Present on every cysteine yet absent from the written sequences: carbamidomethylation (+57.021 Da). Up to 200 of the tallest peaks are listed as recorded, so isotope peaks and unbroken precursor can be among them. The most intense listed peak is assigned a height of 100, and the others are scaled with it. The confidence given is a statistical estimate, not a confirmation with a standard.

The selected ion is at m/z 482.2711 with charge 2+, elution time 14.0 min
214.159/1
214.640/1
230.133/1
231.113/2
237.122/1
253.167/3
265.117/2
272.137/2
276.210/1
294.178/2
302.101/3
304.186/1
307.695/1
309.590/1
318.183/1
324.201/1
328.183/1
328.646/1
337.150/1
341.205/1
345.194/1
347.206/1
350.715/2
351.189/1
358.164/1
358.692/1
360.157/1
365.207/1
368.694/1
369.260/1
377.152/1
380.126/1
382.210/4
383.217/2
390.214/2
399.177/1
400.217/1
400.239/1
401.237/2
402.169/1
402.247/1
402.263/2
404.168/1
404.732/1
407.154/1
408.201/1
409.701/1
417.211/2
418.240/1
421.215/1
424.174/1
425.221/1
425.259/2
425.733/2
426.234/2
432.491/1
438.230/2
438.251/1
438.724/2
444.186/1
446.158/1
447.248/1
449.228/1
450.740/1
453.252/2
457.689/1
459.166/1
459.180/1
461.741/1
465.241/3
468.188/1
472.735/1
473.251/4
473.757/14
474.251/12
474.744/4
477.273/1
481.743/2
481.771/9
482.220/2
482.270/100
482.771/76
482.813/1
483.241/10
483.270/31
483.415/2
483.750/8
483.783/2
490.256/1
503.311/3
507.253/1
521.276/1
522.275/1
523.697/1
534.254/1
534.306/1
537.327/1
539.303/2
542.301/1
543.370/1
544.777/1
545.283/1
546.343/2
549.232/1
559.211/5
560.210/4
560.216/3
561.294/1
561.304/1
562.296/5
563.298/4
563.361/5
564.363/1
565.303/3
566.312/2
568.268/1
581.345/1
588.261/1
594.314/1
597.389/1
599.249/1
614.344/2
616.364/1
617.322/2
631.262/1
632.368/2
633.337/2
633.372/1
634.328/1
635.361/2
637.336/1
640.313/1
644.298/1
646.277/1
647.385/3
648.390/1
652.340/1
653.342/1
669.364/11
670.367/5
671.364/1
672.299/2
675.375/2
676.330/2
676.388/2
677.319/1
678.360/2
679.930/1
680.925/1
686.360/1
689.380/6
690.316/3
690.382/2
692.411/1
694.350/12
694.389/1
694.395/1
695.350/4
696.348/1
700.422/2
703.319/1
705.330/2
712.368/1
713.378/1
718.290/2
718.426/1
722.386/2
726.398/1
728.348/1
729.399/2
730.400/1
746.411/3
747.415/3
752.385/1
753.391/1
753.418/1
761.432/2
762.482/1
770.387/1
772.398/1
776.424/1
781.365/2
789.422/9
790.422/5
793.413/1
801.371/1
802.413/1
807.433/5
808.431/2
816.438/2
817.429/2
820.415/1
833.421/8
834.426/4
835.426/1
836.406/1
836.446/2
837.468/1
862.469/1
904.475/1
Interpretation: IREYLNR [confident, 99%]
Modified residues: none
Elemental formula: C42H70N14O12
Calculated mass: 962.5298 Da
Precursor mass error: -2.2 ppm
Intensity explained: 50%
Bonds covered: 6 of 6
Measured neutral mass: 962.528 Da
Residues the ladder does not order: none
Matched peaks:
482.270,precursor²⁺
482.771,precursor²⁺ isotope
483.270,precursor²⁺ 2nd isotope
473.757,precursor-NH3²⁺
694.350,y5
789.422,b6
833.421,y6-NH3
562.296,b4
790.422,b6 isotope
834.426,y6-NH3 isotope
382.210,b3-NH3
695.350,y5 isotope
647.385,a5
253.167,b2-NH3
565.303,y4
761.432,a6
425.733,y6²⁺
417.211,y6-NH3²⁺
675.375,b5
272.137,y2-NH3
383.217,b3-NH3 isotope
426.234,y6²⁺ isotope
676.330,y5-H2O
402.247,y3
534.306,a4
677.319,y5-NH3
648.390,a5 isotope
835.426,y6-NH3 2nd isotope
772.398,b6-NH3
696.348,y5 2nd isotope

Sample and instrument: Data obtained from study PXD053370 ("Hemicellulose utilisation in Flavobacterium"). Sampled organism(s): Flavobacterium sp. F52. Proteins were subjected to digestion with trypsin. The experiment used Orbitrap Fusion as its mass spectrometer.